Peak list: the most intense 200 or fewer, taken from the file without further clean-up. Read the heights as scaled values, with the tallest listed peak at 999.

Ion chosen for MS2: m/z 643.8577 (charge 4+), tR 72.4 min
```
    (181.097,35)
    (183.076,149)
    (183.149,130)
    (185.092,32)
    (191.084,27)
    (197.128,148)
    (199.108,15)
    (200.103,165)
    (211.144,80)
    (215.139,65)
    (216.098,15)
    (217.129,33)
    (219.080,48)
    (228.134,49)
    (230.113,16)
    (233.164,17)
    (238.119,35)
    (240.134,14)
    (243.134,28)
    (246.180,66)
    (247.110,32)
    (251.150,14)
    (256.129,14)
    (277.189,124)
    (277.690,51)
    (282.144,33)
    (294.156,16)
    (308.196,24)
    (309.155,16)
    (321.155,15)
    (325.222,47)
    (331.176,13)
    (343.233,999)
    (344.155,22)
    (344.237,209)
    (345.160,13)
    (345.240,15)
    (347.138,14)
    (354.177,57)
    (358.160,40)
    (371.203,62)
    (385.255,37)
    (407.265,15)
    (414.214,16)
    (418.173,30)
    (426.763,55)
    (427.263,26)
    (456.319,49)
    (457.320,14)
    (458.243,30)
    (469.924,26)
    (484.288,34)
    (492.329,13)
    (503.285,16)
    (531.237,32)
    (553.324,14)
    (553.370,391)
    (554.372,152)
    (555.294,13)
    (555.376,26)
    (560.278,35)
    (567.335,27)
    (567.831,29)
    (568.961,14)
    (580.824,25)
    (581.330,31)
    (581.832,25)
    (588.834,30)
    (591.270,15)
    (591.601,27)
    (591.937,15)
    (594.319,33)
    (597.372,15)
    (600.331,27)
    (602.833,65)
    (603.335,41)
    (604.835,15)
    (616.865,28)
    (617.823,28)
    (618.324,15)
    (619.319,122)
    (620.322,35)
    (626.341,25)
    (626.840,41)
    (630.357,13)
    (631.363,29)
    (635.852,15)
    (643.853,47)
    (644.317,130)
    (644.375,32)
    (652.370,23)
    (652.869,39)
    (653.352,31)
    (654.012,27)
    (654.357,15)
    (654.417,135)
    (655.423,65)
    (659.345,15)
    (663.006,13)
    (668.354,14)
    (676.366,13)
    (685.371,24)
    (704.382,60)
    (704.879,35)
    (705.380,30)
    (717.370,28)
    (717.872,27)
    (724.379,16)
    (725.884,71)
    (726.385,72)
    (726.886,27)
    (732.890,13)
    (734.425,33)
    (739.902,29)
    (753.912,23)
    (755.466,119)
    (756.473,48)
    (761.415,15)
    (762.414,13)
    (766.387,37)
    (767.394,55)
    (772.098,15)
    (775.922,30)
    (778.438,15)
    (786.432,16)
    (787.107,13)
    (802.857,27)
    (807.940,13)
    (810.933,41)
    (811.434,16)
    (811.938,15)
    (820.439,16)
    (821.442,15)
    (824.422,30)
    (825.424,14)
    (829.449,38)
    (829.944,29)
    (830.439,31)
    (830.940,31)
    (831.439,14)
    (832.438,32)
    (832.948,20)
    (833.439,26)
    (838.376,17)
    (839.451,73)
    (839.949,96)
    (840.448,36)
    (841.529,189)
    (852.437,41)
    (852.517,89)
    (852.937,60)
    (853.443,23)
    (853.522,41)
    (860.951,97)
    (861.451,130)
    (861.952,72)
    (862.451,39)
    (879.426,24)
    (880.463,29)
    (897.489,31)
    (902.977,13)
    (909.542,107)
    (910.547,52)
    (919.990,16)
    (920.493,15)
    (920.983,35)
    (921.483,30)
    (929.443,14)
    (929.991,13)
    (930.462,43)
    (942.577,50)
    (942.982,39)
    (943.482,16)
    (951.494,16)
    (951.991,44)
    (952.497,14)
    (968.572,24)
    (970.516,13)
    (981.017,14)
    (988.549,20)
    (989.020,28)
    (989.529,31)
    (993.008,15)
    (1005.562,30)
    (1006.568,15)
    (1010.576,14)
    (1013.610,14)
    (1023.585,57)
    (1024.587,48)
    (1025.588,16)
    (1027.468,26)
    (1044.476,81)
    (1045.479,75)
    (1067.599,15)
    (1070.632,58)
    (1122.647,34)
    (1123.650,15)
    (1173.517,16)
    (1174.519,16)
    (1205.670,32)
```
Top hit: AQK[+43.0058]LLHYLGHVM[+15.9949]VNGPTTPIPVK
P(correct): 0.90
Mods: carbamylation on K3 and oxidation on M12 | Formula: C117H190N32O31S | Calculated monoisotopic mass: 2571.3995 Da | Mass error: +0.8 ppm | Bonds covered: 20 of 22 | From protein: Pyruvate carboxylase, mitochondrial (PC, P11498) | Position in protein: 497-519 | Order not fixed by the main ion series: A1-Q2, V22-K23
Peaks accounted for: 246.18 y2 +VK, 343.23 y3 +P, 456.32 y4 +I, 553.37 y5 +P, 277.19 y5 2+, 654.42 y6 +T, 755.47 y7 +T, 852.52 y8 +P, 426.76 y8 2+, 909.54 y9 +G, 1023.59 y10 +N, 1122.65 y11 +V, 919.99 y17 2+, 659.35 y18 3+ +H, 200.10 b2 +AQ, 371.20 b3 +K[+43.0058], 484.29 b4 +L, 597.37 b5 +L, 734.43 b6 +H, 897.49 b7 +Y, 1010.58 b8 +L, 1067.60 b9 +G, 602.83 b10 2+ +H, 652.37 b11 2+ +V, 725.88 b12 2+ +M[+15.9949], 832.44 b14 2+ +VN, 555.29 b14 3+, 860.95 b15 2+ +G, 325.22 y3-H2O, 1005.56 y10-H2O, 503.29 y10-H2O 2+, 626.34 y12-H2O 2+, 626.84 y12-NH3 2+, 676.37 y13-NH3 2+, 829.45 y16-H2O 2+, 183.08 b2-NH3, 354.18 b3-NH3, 880.46 b7-NH3, 594.32 b10-NH3 2+, 717.37 b12-NH3 2+, 852.44 b15-NH3 2+, 951.49 b17-NH3 2+, 643.85 parent 4+, 181.10 internal PT-H2O, 183.15 internal PI-CO, 197.13 internal PV, 199.11 internal PT, 211.14 internal PI, 238.12 internal GPT-H2O, 247.11 internal VM[+15.9949], 251.15 internal LH, 256.13 internal GPT, 294.16 internal GHV, 308.20 internal PIP, 407.27 internal PIPV, 414.21 internal LHY, 418.17 internal M[+15.9949]VNG, 277.69 y5 2+ M+1, 344.24 y3 M+1, 345.24 y3 M+2, 427.26 y8 2+ M+1, 457.32 y4 M+1, 554.37 y5 M+1, 555.38 y5 M+2, 603.34 b10 2+ M+1, 655.42 y6 M+1, 717.87 b12-NH3 2+ M+1, 726.39 b12 2+ M+1, 726.89 b12 2+ M+2, 756.47 y7 M+1, 829.94 y16-H2O 2+ M+1, 830.44 y16-H2O 2+ M+2, 830.94 y16-H2O 2+ M+3, 852.94 b15-NH3 2+ M+1, 853.44 b15-NH3 2+ M+2, 853.52 y8 M+1, 861.45 b15 2+ M+1, 861.95 b15 2+ M+2, 862.45 b15 2+ M+3, 910.55 y9 M+1, 920.49 y17 2+ M+1, 1006.57 y10-H2O M+1, 1024.59 y10 M+1, 1025.59 y10 M+2, 1123.65 y11 M+1

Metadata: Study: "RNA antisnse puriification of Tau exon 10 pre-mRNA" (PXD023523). The sample is from Homo sapiens. Sample conditions: strain: SH-SY5Y; material: cells; genotype: stably expressing Tau minigene; treatment: GAPDH mRNA probe pull-down (control); extract: RNA antisense purification after UV crosslinking. Proteins were subjected to digestion with trypsin. The peptide ions were fragmented by HCD; the mass spectrometer was Q Exactive HF.